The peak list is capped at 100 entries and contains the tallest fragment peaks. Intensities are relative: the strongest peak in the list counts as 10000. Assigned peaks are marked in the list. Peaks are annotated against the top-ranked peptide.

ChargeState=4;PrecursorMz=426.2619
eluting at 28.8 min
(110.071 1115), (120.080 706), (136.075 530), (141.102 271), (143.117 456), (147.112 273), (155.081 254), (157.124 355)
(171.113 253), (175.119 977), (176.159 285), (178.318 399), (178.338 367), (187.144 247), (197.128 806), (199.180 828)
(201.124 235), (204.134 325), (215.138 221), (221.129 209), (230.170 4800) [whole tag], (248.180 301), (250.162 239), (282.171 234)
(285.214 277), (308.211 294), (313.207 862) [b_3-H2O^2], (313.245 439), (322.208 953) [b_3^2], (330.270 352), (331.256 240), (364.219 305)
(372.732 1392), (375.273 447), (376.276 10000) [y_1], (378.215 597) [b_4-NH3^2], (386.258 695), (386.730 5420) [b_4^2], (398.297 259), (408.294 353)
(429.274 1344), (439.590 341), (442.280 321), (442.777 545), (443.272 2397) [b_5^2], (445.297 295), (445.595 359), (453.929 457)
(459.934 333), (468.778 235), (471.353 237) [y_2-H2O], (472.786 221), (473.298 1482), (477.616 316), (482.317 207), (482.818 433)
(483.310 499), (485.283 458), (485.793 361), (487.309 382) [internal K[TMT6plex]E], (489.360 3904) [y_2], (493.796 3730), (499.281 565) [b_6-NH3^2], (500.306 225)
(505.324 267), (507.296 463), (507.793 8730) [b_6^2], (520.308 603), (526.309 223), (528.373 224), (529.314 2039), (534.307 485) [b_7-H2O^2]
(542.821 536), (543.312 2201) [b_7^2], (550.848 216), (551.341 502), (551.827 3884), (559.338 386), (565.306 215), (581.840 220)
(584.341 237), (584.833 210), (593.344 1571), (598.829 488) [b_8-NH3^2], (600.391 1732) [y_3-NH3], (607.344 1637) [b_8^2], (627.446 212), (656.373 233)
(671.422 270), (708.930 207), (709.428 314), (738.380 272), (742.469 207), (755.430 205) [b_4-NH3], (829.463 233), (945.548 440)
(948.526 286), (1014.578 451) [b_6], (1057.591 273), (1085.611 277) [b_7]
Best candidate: RK[TMT6plex]EEIEAQIK[TMT6plex] (almost certain, 99%)
Modifications: a TMT 6/10/11-plex tag on K2 and a TMT 6/10/11-plex tag on K10; Theoretical neutral mass: 1701.0191 Da; Explained intensity: 53%; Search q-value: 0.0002; Taxon: Homo sapiens; Neutral mass: 1701.018 Da

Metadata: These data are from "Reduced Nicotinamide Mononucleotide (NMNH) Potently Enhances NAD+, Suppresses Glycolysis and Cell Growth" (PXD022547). The sample derives from Homo sapiens. Recorded for this sample: material: cultured cells. Protease for the digest: trypsin. Mass spectrometer Orbitrap Fusion Lumos, fragmentation HCD.